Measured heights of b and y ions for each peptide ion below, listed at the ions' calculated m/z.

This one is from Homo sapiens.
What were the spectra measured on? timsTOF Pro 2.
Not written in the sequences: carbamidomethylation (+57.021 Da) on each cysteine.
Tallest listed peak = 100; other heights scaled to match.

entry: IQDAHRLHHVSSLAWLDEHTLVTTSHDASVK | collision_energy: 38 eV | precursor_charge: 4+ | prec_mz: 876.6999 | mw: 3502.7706
* 357.177  65 b(3)
* 404.250  55 y(4)
* 473.235  45 y(9)++
* 486.262  5 b(8)++
* 519.277  34 y(5)
* 604.326  62 b(10)++
* 656.336  45 y(6)
* 691.358  61 b(12)++
* 698.365  75 y(13)++
* 743.368  30 y(7)
* 762.886  59 y(14)++
* 783.418  50 b(14)++
* 820.400  43 y(15)++
* 844.416  31 y(8)
* 876.458  52 b(15)++
* 876.942  100 y(16)++
* 1044.532  44 y(10)
* 1055.035  94 b(18)++
* 1149.074  45 y(21)++
* 1157.616  22 y(11)

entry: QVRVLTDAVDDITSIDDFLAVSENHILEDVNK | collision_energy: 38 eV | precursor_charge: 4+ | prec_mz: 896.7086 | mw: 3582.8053
* 360.224  45 y(3)
* 442.253  78 b(8)++
* 475.251  44 y(4)
* 483.304  44 b(4)
* 491.788  71 b(9)++
* 549.301  98 b(10)++
* 596.388  50 b(5)
* 604.294  42 y(5)
* 606.815  49 b(11)++
* 663.357  66 b(12)++
* 697.436  79 b(6)
* 713.880  42 b(13)++
* 757.396  48 b(14)++
* 790.918  56 y(14)++
* 812.462  54 b(7)
* 830.462  46 y(7)
* 864.452  72 y(15)++
* 883.500  53 b(8)
* 921.965  10 y(16)++
* 967.521  37 y(8)
* 979.479  62 y(17)++
* 982.568  18 b(9)
* 1036.021  44 y(18)++
* 1079.537  100 y(19)++
* 1081.564  41 y(9)
* 1097.595  40 b(10)
* 1130.061  35 y(20)++
* 1186.603  34 y(21)++
* 1187.610  21 b(22)++
* 1212.622  21 b(11)
* 1244.116  60 y(22)++
* 1297.638  24 y(11)
* 1301.630  47 y(23)++
* 1325.706  28 b(12)
* 1351.164  5 y(24)++
* 1396.707  20 y(12)
* 1467.744  23 y(13)

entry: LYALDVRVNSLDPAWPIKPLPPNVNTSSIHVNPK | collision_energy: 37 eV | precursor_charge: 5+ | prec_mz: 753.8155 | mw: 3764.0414
* 244.166  89 y(2)
* 277.155  50 b(2)
* 348.192  64 b(3)
* 457.277  65 y(4)
* 465.774  81 b(8)++
* 491.769  100 y(9)++
* 548.791  74 y(10)++
* 707.420  76 y(6)
* 752.399  84 y(14)++
* 794.452  45 y(7)
* 857.452  63 b(15)++
* 857.468  58 y(16)++
* 881.484  56 y(8)
* 982.532  40 y(9)
* 1026.568  82 b(18)++
* 1026.584  95 y(19)++
* 1075.094  53 b(19)++
* 1096.575  43 y(10)
* 1180.162  66 b(21)++
* 1203.668  81 y(22)++
* 1406.739  35 y(13)

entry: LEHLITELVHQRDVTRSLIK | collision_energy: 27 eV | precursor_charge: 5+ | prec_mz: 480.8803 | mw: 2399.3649
* 380.193  65 b(3)
* 475.271  65 b(8)++
* 493.277  29 b(4)
* 608.362  74 y(10)++
* 676.891  66 y(11)++
* 707.409  51 b(6)
* 717.462  38 y(6)
* 726.426  49 y(12)++
* 782.968  100 y(13)++
* 898.013  56 y(15)++
* 1185.663  35 b(10)

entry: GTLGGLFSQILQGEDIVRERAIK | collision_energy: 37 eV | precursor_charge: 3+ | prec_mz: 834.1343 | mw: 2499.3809
* 260.197  42 y(2)
* 329.182  100 b(4)
* 386.203  24 b(5)
* 436.277  51 y(7)++
* 487.335  38 y(4)
* 499.287  58 b(6)
* 550.333  49 y(9)++
* 643.365  52 y(11)++
* 646.356  62 b(7)
* 707.394  30 y(12)++
* 733.388  47 b(8)
* 763.936  76 y(13)++
* 820.478  43 y(14)++
* 861.446  16 b(9)
* 884.507  27 y(15)++
* 928.023  81 y(16)++
* 943.013  41 b(18)++
* 974.531  32 b(10)
* 1001.558  76 y(17)++
* 1007.534  34 b(19)++
* 1058.100  49 y(18)++
* 1086.610  82 y(19)++
* 1087.615  29 b(11)
* 1115.121  63 y(20)++
* 1171.663  51 y(21)++
* 1215.673  20 b(12)
* 1516.764  18 b(15)

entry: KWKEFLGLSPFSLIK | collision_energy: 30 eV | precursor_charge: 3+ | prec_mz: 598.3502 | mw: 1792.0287
* 352.721  73 y(6)++
* 445.250  43 b(7)++
* 545.308  47 b(9)++
* 607.381  72 y(5)
* 704.434  100 y(6)
* 719.388  55 b(5)
* 739.935  66 y(13)++
* 791.466  44 y(7)
* 832.472  27 b(6)
* 832.974  54 y(14)++
* 889.493  60 b(7)
* 961.572  40 y(9)
* 1002.577  33 b(8)

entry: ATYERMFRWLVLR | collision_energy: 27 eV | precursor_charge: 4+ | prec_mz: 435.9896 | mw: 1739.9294
* 288.203  63 y(2)
* 387.271  77 y(3)
* 495.306  100 y(7)++
* 500.355  52 y(4)
* 560.826  93 y(8)++
* 686.435  97 y(5)

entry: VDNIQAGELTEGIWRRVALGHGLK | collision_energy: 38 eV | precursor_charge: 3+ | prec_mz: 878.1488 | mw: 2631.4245
* 329.146  100 b(3)
* 442.230  55 b(4)
* 641.325  56 b(6)
* 698.347  56 b(7)
* 731.941  69 y(13)++
* 827.389  76 b(8)
* 996.560  97 y(18)++
* 1032.079  76 y(19)++
* 1096.108  33 y(20)++
* 1152.650  6 y(21)++
* 1209.672  62 y(22)++

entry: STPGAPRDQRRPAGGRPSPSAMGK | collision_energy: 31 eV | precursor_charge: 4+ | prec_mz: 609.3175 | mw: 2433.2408
* 204.134  31 y(2)
* 335.175  100 y(3)
* 774.381  57 y(8)
* 782.379  44 b(8)
* 910.438  69 b(9)

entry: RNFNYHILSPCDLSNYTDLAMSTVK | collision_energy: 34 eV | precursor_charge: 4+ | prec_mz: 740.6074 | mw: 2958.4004
* 416.696  100 b(6)++
* 434.261  63 y(4)
* 473.238  68 b(7)++
* 532.263  40 b(4)
* 565.301  59 y(5)
* 573.296  81 b(9)++
* 636.339  61 y(6)
* 695.326  53 b(5)
* 701.838  78 b(11)++
* 721.863  17 y(13)++
* 749.423  82 y(7)
* 759.351  63 b(12)++
* 815.893  47 b(13)++
* 832.385  54 b(6)
* 859.409  52 b(14)++
* 864.450  26 y(8)
* 907.919  53 y(16)++
* 916.431  99 b(15)++
* 945.469  40 b(7)
* 965.497  49 y(9)
* 997.963  67 b(16)++
* 1048.486  47 b(17)++
* 1058.553  61 b(8)
* 1106.000  6 b(18)++
* 1128.561  26 y(10)
* 1145.585  36 b(9)
* 1198.060  59 b(20)++
* 1242.604  27 y(11)
* 1242.638  39 b(10)
* 1329.635  37 y(12)

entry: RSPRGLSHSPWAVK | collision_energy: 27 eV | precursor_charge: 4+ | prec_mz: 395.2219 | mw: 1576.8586
* 244.140  100 b(2)
* 246.181  48 y(2)
* 300.679  63 y(5)++
* 317.218  45 y(3)
* 334.204  43 b(6)++
* 377.720  48 b(7)++
* 446.249  45 b(8)++
* 489.765  67 b(9)++
* 503.298  46 y(4)
* 554.316  28 b(5)
* 600.350  35 y(5)
* 667.400  34 b(6)
* 687.382  30 y(6)
* 754.432  20 b(7)

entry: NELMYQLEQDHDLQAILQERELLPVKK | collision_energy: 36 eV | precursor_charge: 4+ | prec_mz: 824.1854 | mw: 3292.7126
* 244.093  56 b(2)
* 275.208  13 y(2)
* 357.177  100 b(3)
* 471.329  32 y(4)
* 488.217  68 b(4)
* 651.281  36 b(5)
* 768.977  46 y(13)++
* 779.339  71 b(6)
* 833.007  67 y(14)++
* 879.394  19 b(14)++
* 889.549  45 y(15)++
* 892.423  38 b(7)
* 1015.591  34 y(17)++
* 1137.134  10 y(19)++
* 1201.656  56 y(20)++
* 1258.198  56 y(21)++
* 1299.119  13 b(21)++
* 1322.227  56 y(22)++
* 1401.610  24 b(11)
* 1403.759  33 y(23)++

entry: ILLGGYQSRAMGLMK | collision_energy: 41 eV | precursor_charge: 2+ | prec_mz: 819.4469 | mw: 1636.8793
* 278.153  69 y(2)
* 340.259  73 b(3)
* 448.259  68 y(4)
* 650.336  67 y(6)
* 832.456  65 b(8)
* 893.470  43 y(8)
* 1021.528  83 y(9)
* 1241.613  9 y(11)
* 1247.656  62 b(12)
* 1298.634  57 y(12)
* 1360.741  100 b(13)
* 1411.719  49 y(13)
* 1491.781  48 b(14)

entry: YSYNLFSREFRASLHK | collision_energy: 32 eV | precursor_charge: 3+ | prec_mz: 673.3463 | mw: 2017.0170
* 429.751  50 y(7)++
* 572.323  55 y(9)++
* 641.293  17 b(5)
* 689.373  40 y(11)++
* 802.936  37 y(13)++
* 858.494  14 y(7)
* 867.934  37 b(14)++
* 884.468  100 y(14)++
* 927.984  34 y(15)++
* 936.463  91 b(15)++